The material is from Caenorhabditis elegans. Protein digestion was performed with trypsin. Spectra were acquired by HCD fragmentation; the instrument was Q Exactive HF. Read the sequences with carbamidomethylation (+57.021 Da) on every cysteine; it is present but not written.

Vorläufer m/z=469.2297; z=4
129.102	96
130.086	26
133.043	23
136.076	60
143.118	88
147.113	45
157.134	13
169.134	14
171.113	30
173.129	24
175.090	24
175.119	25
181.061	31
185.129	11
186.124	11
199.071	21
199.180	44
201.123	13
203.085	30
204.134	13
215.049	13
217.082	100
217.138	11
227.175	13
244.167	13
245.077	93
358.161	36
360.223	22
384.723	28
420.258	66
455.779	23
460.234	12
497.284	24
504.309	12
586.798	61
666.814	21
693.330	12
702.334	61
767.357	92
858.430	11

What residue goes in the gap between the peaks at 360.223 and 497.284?
The distance between the peaks is 137.061, which fits the residue mass of histidine (H), 137.059.

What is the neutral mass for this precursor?
The value is 1872.890 Da, the product of (m/z − 1.00728) and 4.

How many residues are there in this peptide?
Length: 18 residues.

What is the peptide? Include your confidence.
DEIIACGGSISHHHGVGK
Probability correct: 0.99

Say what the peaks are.
129.10: y1-18
130.09: y1-17
133.04: immonium C(cam)
147.11: y1
186.12: y2-18
204.13: y2
217.08: a2
245.08: b2
358.16: b3
360.22: y4
497.28: y5
586.80: y12^2+
666.81: y13^2+
693.33: y14-18^2+
702.33: y14^2+
858.43: y8

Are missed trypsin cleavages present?
No, none.

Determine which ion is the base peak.
The peak at m/z 217.082 belongs to a2, i.e. the first 2 residues (DE), charge 1+, minus CO.

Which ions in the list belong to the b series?
b2 and b3.